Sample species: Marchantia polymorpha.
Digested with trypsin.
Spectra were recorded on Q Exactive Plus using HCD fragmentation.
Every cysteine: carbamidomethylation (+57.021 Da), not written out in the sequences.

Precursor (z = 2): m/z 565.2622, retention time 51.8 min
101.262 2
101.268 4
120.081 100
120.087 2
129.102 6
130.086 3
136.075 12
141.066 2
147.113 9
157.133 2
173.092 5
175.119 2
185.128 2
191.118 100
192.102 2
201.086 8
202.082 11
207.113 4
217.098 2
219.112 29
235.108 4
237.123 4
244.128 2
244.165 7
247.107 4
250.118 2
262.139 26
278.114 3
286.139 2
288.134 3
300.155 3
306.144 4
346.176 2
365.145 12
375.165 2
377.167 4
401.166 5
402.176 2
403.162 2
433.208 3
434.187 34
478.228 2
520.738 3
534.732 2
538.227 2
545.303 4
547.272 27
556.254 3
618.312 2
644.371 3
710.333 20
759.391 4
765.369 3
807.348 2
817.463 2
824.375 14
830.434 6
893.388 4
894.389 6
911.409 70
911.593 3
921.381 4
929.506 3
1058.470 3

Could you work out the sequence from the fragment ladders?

Since the precursor at m/z 565.2622 has charge 2+, its neutral mass is 1128.510 Da.

y-ion ladder, read starting at the C-terminus, from H2O plus a proton (19.018):
y1 147.113: +128.095 = K
y2 262.139: +115.026 = D
y3 377.167: +115.028 = D
y4 434.187: +57.020 = G
y5 547.272: +113.085 = L/I
y6 710.333: +163.061 = Y
y7 824.375: +114.042 = N
y8 911.409: +87.034 = S
y9 1058.470: +147.061 = F
Step from the last y ion to MH+: 71.05 = A

b series (read from the N-terminus; start 1.007, a proton):
b2 219.112: +218.105 = tentatively A + F, order unknown
b3 306.144: +87.032 = S

Spectrum assigned to AFSNYLGDDK (calc. 1128.509 Da). Telling L from I takes more than these masses.

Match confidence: 99%
Peak assignments: {"191.118": "a2", "120.081": "F immonium", "911.409": "y8", "434.187": "y4", "219.112": "b2", "547.272": "y5", "262.139": "y2", "710.333": "y6", "824.375": "y7", "365.145": "int SNY", "136.075": "Y immonium", "202.082": "int SN", "147.113": "y1", "894.389": "y8-17", "129.102": "y1-18", "401.166": "int LGDD", "235.108": "int FS", "377.167": "y3", "306.144": "b3", "207.113": "int FS-28", "520.738": "y9-18^2", "278.114": "int NY", "1058.470": "y9", "288.134": "b3-18", "556.254": "precursor-18^2", "130.086": "y1-17", "402.176": "b4-18", "286.139": "int LGD", "478.228": "int SNYL", "250.118": "int NY-28", "807.348": "y7-17", "244.128": "y2-18", "217.098": "int FS-18", "403.162": "b4-17"}